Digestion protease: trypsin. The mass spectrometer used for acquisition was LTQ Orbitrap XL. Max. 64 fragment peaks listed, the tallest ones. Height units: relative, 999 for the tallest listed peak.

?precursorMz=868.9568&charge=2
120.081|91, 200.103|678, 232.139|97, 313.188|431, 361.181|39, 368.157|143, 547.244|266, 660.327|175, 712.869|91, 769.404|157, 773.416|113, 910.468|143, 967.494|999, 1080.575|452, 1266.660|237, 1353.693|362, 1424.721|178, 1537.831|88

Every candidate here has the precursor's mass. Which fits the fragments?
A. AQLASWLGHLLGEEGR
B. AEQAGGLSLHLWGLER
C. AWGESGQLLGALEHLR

A, namely AQLASWLGHLLGEEGR.

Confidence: very high
Matched peaks: 200.103 -> b2 | 232.139 -> y2 | 313.188 -> b3 | 361.181 -> y3 | 547.244 -> y5 | 660.327 -> y6 | 712.869 -> y13^2+ | 769.404 -> y14^2+ | 773.416 -> y7 | 910.468 -> y8 | 967.494 -> y9 | 1080.575 -> y10 | 1266.660 -> y11 | 1353.693 -> y12 | 1424.721 -> y13 | 1537.831 -> y14